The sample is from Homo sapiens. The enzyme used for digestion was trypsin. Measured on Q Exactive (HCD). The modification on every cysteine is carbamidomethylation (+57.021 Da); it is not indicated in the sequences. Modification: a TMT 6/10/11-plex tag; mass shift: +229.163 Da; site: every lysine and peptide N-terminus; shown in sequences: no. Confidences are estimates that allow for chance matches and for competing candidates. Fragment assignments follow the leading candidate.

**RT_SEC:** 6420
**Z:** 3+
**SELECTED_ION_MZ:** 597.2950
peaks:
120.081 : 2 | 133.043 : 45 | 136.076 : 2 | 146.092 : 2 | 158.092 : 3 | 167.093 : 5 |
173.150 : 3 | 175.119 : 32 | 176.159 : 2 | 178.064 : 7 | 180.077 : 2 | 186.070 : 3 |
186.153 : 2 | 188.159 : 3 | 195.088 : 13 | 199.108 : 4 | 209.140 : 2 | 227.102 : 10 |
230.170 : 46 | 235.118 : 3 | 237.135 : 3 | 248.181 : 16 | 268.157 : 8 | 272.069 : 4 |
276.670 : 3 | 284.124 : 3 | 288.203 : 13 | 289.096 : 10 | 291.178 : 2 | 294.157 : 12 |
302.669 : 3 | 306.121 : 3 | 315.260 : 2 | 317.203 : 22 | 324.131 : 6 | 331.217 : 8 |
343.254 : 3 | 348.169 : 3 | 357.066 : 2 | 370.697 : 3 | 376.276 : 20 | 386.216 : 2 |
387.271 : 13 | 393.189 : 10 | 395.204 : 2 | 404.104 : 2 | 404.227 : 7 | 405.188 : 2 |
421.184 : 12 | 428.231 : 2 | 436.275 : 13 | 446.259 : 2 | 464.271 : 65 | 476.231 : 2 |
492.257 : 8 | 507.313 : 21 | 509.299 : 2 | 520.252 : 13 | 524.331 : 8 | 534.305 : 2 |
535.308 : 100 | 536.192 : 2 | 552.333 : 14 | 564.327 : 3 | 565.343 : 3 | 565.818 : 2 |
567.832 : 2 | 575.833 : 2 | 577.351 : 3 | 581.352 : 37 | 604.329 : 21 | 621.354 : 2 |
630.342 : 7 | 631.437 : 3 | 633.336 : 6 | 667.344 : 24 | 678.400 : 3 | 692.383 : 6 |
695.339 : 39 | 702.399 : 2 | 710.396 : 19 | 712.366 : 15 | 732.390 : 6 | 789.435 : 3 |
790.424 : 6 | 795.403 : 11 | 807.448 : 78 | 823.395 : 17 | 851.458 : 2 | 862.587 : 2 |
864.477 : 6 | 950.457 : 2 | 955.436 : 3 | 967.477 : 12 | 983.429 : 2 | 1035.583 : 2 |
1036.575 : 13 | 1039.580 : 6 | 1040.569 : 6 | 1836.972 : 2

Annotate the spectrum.
b3 (535.308); y7 (807.448); b2 (464.271); intact tag (230.170); C(cam) immonium (133.043); b4 (695.339); y5 (581.352); y1 (175.119); a4 (667.344); b1 (317.203); a3 (507.313); y6 (710.396); b5 (823.395); a2 (436.275); y3 (387.271); int(PEGHV) (520.252); int(GH) (195.088); y2 (288.203); y8 (967.477); int(GHV) (294.157); int(PEGH) (421.184); a5 (795.403); int(CQ) (289.096); int(PE) (227.102); y4 (524.331); y7²⁺ (404.227); y6-H2O (692.383); y7-NH3 (790.424); int(PEGHVL) (633.336); int(EGH) (324.131); int(GH-CO) (167.093); int(PE-CO) (199.108); int(PEG) (284.124); y1-NH3 (158.092); int(HV) (237.135); int(EGH-H2O) (306.121); a6 (955.436); y7-H2O (789.435); y5-NH3 (564.327); int(HV-CO) (209.140); b6 (983.429); b2-H2O (446.259); y5²⁺ (291.178); F immonium (120.081); y8-NH3 (950.457)

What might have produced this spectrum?
SFACQCPEGHVLR (prob. 99%)

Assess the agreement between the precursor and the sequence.
By calculation the m/z is 597.2940, which means an error of +1.6 ppm.

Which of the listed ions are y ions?
y1, y2, y3, y4, y5, y6, y7 and y8.

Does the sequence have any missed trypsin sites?
Missed sites: 0.